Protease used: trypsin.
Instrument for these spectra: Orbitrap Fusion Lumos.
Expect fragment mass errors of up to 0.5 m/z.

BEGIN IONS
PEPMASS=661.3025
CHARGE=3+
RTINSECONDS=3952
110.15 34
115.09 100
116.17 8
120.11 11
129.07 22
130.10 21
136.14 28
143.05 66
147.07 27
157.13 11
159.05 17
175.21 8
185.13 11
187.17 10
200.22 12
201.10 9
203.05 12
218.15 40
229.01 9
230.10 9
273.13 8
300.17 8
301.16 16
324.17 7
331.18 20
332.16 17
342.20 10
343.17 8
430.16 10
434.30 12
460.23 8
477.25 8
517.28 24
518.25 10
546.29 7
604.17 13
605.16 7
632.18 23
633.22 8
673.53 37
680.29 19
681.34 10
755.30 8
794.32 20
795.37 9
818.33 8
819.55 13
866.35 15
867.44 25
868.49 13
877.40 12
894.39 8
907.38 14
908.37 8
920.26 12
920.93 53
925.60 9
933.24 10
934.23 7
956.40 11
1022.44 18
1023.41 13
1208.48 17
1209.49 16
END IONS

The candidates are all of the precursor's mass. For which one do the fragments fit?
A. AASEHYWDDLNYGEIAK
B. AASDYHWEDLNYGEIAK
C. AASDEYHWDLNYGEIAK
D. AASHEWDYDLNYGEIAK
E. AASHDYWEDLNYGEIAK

Result: C, AASDEYHWDLNYGEIAK.

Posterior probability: 99%
Peak annotations:
immonium H: 110.15
a2: 115.09
y1-H2O: 129.07
immonium Y: 136.14
b2: 143.05
y1: 147.07
immonium W: 159.05
y2: 218.15
y3: 331.18
y4: 460.23
y5: 517.28
y5 isotope: 518.25
y11++: 673.53
y6: 680.29
y6 isotope: 681.34
y12++: 755.30
y7: 794.32
y7 isotope: 795.37
y13++: 819.55
y8: 907.38
y8 isotope: 908.37
y15++: 920.26
y16++: 956.40
y9: 1022.44
y9 isotope: 1023.41
y10: 1208.48
y10 isotope: 1209.49